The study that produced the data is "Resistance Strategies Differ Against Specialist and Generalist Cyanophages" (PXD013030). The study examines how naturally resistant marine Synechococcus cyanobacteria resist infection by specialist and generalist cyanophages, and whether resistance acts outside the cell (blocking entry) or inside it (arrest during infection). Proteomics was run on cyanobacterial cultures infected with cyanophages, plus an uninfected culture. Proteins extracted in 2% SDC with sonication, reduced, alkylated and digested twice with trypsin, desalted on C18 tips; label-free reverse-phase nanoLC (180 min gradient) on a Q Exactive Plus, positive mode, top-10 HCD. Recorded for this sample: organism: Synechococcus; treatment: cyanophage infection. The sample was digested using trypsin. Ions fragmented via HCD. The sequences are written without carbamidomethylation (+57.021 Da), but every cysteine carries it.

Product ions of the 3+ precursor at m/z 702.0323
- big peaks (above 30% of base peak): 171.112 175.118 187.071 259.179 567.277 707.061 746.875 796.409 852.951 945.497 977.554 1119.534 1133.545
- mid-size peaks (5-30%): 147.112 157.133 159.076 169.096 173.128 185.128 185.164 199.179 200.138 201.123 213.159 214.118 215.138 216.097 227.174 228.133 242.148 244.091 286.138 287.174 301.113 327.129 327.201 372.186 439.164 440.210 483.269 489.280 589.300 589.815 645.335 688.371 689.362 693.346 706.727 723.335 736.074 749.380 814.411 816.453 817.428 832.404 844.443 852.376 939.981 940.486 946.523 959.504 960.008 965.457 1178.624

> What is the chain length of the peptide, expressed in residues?
21 amino acid residues.

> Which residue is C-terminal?
The residue is arginine (R).

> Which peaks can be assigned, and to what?
175.12 y1
977.55 y8
489.28 y8^2
1178.62 y11
589.82 y11^2
689.36 y13^2
746.88 y14^2
796.41 y15^2
852.95 y16^2
959.50 y19^2
187.07 b2
244.09 b3
301.11 b4
645.34 y12-NH3^2
844.44 y16-NH3^2
965.46 b11-H2O
159.08 a2
216.10 a3
214.12 internal-GGV
286.14 internal-VDA
327.20 internal-GGVL
960.01 y19^2 isotope

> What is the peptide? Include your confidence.
1. GEGGVLVDAQGGSPVDHLLQR [99%]

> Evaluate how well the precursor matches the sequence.
The error is +2.0 ppm relative to the theoretical m/z of 702.0309.